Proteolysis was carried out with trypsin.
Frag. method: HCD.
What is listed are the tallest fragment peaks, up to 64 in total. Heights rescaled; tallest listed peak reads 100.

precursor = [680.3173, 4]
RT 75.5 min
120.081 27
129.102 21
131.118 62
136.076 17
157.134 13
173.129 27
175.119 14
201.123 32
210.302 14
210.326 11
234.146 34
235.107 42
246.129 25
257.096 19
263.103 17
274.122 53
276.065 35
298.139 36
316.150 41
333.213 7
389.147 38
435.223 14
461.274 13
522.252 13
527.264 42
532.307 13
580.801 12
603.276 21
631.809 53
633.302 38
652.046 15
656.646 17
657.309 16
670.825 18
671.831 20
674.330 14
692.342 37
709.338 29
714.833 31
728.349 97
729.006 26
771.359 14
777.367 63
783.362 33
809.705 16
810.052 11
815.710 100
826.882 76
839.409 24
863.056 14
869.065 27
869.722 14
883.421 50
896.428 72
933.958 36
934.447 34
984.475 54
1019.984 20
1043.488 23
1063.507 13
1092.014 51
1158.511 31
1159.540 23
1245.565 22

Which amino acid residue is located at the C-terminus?
Arginine, R.

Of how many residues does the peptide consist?
Length: 23 residues.

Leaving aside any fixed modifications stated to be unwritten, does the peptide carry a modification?
Yes (carbamidomethylation on C2).

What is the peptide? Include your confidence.
LC[Carbamidomethyl]DFGSATTISHYPDYSWSAQRR (confidence 0.99)

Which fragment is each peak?
- 815.71: y21(3+)
- 728.35: y19(3+)
- 826.88: y13(2+)
- 777.37: y20(3+)
- 984.48: y16(2+)
- 274.12: b2
- 1092.01: y19(2+)
- 883.42: y14(2+)
- 235.11: int. DF-CO
- 527.26: y8(2+)
- 389.15: b3
- 633.30: y10(2+)
- 933.96: y15(2+)
- 276.07: int. C[Carbamidomethyl]D
- 783.36: y12(2+)
- 714.83: y11(2+)
- 709.34: y18(3+)
- 120.08: F immonium
- 869.07: y22(3+)
- 246.13: a2
- 1019.98: y17(2+)
- 656.65: y16(3+)
- 136.08: Y immonium
- 263.10: int. DF
- 652.05: y22(4+)
- 175.12: y1
- 1063.51: y18(2+)
Further peaks fit a co-eluting peptide: LSDFGFC[Carbamidomethyl]AQVSK, charge 2, m/z 679.82; its peaks: b2 201.12, y2 234.15, b3 316.15, y3 333.21, y4 461.27, y5 532.31, y6 692.34, y7 839.41, y8 896.43